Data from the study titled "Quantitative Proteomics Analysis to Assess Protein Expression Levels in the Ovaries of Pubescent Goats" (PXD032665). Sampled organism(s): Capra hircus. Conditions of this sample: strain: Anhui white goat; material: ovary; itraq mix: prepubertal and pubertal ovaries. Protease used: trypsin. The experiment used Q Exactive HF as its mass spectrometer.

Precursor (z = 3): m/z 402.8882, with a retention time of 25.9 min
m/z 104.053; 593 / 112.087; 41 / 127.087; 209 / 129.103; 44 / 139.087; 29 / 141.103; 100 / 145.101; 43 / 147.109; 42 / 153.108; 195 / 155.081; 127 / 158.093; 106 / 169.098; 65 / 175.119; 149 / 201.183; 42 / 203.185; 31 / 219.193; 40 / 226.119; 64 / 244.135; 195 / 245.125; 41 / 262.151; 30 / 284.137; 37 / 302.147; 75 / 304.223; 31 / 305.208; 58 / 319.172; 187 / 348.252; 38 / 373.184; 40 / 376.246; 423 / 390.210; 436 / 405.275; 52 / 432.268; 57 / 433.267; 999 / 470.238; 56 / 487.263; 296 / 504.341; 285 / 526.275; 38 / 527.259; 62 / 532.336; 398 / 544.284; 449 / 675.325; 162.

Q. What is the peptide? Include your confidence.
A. (itraq8)-AGVMGPAGSR
Match confidence: 0.99
Also possible: none found

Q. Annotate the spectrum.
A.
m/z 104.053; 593 immonium M / 112.087; 41 immonium R-NH3 / 127.087; 209 internal-GP-CO / 129.103; 44 ? / 139.087; 29 ? / 141.103; 100 internal-PA-CO / 145.101; 43 ? / 147.109; 42 ? / 153.108; 195 ? / 155.081; 127 internal-GP / 158.093; 106 y_1-NH3 / 169.098; 65 internal-PA / 175.119; 149 y_1 / 201.183; 42 ? / 203.185; 31 ? / 219.193; 40 ? / 226.119; 64 internal-GPA / 244.135; 195 y_5^2 / 245.125; 41 y_2-NH3 / 262.151; 30 y_2 / 284.137; 37 ? / 302.147; 75 y_3-NH3 / 304.223; 31 ? / 305.208; 58 ? / 319.172; 187 y_3 / 348.252; 38 a_1 / 373.184; 40 y_4-NH3 / 376.246; 423 b_1 / 390.210; 436 y_4 / 405.275; 52 a_2 / 432.268; 57 ? / 433.267; 999 b_2 / 470.238; 56 y_5-NH3 / 487.263; 296 y_5 / 504.341; 285 a_3 / 526.275; 38 y_6-H2O / 527.259; 62 y_6-NH3 / 532.336; 398 b_3 / 544.284; 449 y_6 / 675.325; 162 y_7.

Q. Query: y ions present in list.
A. y1, y2, y3, y4, y5, y6 and y7.

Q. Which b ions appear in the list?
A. b1, b2 and b3.